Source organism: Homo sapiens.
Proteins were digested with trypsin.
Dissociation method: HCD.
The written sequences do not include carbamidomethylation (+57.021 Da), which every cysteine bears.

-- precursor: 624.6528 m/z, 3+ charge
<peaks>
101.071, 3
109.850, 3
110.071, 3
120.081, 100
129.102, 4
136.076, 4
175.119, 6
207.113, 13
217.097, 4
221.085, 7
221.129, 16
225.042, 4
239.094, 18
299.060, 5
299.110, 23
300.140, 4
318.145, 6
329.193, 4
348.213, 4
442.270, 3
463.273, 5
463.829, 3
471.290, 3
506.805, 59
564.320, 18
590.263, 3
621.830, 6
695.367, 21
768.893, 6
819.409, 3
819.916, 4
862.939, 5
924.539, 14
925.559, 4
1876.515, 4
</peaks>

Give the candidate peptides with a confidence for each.
FSTFFDDAPVFRIPGR - confident

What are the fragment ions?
{"120.081": "F immonium", "175.119": "y1", "207.113": "a2", "217.097": "b2-H2O", "318.145": "b3-H2O", "329.193": "y3", "442.270": "y4", "471.290": "y8++", "506.805": "y9++", "564.320": "y10++", "621.830": "y11++", "695.367": "y12++", "768.893": "y13++", "862.939": "y15++", "924.539": "y8-NH3"}

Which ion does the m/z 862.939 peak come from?
For m/z 862.939, the assignment is y15++: the last 15 residues (STFFDDAPVFRIPGR), charge 2+.

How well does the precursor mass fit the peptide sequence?
theoretical_mz=624.6528; error=0.0 ppm.